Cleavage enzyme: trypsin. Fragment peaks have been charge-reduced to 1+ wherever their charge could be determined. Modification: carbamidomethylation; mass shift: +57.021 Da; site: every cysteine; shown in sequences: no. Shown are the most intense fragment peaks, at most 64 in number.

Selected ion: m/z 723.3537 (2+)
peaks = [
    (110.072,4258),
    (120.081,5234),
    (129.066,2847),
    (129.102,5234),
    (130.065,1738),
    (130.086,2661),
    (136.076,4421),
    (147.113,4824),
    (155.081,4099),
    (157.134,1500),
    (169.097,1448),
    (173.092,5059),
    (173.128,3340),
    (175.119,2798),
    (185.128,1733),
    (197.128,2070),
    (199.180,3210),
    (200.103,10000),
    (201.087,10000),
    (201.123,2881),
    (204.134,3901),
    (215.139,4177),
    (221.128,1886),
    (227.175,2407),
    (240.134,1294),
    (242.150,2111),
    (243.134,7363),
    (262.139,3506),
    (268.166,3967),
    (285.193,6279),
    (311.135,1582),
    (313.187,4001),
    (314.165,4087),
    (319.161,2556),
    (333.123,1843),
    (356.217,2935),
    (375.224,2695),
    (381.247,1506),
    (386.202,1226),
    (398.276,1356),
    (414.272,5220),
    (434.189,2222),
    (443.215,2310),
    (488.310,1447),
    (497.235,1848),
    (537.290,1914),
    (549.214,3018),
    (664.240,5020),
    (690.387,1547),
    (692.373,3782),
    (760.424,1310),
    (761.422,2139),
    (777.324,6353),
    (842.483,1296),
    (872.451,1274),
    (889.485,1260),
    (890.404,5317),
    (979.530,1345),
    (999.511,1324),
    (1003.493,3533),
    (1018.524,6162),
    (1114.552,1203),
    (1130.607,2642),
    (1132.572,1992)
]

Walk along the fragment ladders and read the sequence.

Precursor (2+) at m/z 723.3537: neutral mass 1444.693 Da.

y series, read from the C-terminus, starting from water plus a proton (19.018):
y1 147.113: +128.095 = K
y2 204.134: +57.021 = G
y3 319.161: +115.027 = D
y4 434.189: +115.028 = D
y5 549.214: +115.025 = D
y6 664.240: +115.026 = D
y7 777.324: +113.084 = L/I
y8 890.404: +113.080 = L/I
y9 1003.493: +113.089 = L/I
From the end of the y ladder to the whole peptide (MH+): 442.21 = a gap (residues unknown)

From a start of one proton (1.007), the b ions read from the N-terminal end:
b2 201.087: +200.080 = possibly A + E (order not shown)
b4 443.215: +242.128 = possibly E + L/I, or K + N (order not shown)

That gives <gap 200.080><gap 242.128>LLLDDDDGK; these steps do not settle the rest. Read L as L or I.

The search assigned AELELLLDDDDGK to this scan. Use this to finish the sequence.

200.080: AE, 200.080 by calculation
242.128: LE, 242.127 by calculation
Peptide mass: 1444.693 Da (calculated).

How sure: secure, 99%
Explained peaks: {"y1": 147.113, "y2": 204.134, "y3": 319.161, "y4": 434.189, "y5": 549.214, "y6": 664.240, "y7": 777.324, "y8": 890.404, "y9": 1003.493, "b2": 201.087, "b4": 443.215, "y1-H2O": 129.102, "y1-NH3": 130.086, "a2": 173.092, "internal LEL": 356.217}